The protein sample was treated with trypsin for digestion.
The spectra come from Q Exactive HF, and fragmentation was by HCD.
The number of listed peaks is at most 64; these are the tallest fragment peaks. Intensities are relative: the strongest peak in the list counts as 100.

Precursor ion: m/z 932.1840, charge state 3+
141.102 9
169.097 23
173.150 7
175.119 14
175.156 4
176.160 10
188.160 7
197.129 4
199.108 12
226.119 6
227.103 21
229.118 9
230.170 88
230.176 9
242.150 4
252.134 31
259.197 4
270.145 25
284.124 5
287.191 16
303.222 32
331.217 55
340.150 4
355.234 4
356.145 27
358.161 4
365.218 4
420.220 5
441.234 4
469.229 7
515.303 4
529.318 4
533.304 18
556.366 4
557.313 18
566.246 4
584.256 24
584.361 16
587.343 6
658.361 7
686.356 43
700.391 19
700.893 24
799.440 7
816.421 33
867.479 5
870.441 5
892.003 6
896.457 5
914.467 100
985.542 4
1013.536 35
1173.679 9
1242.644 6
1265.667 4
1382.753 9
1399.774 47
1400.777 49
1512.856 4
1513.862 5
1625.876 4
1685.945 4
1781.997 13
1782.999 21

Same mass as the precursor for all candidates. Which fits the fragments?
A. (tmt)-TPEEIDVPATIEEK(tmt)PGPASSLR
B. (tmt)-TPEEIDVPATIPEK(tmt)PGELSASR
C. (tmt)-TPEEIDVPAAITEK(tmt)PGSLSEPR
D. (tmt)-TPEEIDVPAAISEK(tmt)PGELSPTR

The peptide is (tmt)-TPEEIDVPATIPEK(tmt)PGELSASR (B).

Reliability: 0.99
Marked peaks: 141.102 -> int PA-CO, 169.097 -> int PA, 175.119 -> y1, 197.129 -> int VP, 199.108 -> int PE-CO, 227.103 -> int PE, 229.118 -> int ID, 230.170 -> cleaved tag, 252.134 -> int PAT-H2O, 270.145 -> int PAT, 284.124 -> int PGE, 303.222 -> a1, 331.217 -> b1, 340.150 -> int EID-H2O, 356.145 -> int PEE, 358.161 -> int EID, 420.220 -> y4, 441.234 -> int TIPE, 469.229 -> int PEEI, 529.318 -> a3, 533.304 -> y5, 557.313 -> b3, 584.256 -> int PEEID, 584.361 -> int PEK(tmt), 587.343 -> y9++, 658.361 -> a4, 686.356 -> b4, 700.391 -> y11++, 700.893 -> y11++ iso1, 799.440 -> b5, 816.421 -> y8, 867.479 -> int PEK(tmt)PGE, 896.457 -> b6-H2O, 914.467 -> b6, 985.542 -> a7, 1013.536 -> b7, 1173.679 -> y9, 1382.753 -> y11-NH3, 1399.774 -> y11, 1400.777 -> y11 iso1, 1512.856 -> y12, 1513.862 -> y12 iso1, 1781.997 -> y15, 1782.999 -> y15 iso1